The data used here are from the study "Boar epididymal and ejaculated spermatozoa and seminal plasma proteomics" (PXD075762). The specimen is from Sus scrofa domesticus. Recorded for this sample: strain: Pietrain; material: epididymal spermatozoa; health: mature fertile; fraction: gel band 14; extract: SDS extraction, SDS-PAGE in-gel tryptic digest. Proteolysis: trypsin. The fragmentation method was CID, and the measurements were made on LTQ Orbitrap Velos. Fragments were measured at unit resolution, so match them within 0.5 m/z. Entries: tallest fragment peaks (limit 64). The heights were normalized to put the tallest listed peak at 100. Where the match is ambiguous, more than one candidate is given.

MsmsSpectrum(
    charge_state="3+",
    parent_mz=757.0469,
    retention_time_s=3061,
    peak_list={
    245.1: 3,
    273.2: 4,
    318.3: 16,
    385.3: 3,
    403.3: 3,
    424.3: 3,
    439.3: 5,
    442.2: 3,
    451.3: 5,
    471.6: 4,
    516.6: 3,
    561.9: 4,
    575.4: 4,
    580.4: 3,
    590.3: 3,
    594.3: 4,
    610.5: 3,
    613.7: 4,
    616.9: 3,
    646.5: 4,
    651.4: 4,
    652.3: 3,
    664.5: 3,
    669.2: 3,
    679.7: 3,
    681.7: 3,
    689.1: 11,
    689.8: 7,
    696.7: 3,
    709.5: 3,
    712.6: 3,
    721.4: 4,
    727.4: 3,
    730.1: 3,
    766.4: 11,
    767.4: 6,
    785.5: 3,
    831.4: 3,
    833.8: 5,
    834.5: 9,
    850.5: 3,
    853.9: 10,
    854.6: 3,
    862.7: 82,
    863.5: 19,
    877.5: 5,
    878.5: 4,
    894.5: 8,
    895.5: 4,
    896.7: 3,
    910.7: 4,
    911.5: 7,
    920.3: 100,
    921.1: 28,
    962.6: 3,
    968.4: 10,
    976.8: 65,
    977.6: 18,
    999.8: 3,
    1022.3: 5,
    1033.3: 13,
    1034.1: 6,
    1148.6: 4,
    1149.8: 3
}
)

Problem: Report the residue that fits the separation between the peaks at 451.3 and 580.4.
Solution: The residue mass of glutamate (E) is 129.0, which matches the gap of 129.1.

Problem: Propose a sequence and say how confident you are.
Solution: GFLIDGYPREVKQGEEFER, probability 0.99

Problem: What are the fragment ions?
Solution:
| m/z | ion |
|---|---|
| 451.3 | y3 |
| 580.4 | y4 |
| 709.5 | y5 |
| 894.5 | y7 |
| 862.7 | y14++ |
| 920.3 | y15++ |
| 976.8 | y16++ |
| 1033.3 | y17++ |
| 318.3 | b3 |
| 1148.6 | b10 |
| 877.5 | y7-NH3 |
| 766.4 | y6 or b7 |
| 895.5 | y7 13C |
| 1149.8 | b10 13C |

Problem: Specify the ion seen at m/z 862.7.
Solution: It is y14++ at m/z 862.7: the last 14 residues (GYPREVKQGEEFER), charge 2+.

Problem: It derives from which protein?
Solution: Adenylate kinase isoenzyme 1 (AK1, P00571), residues 89 to 107; the same sequence is also encoded elsewhere (other genes: 4).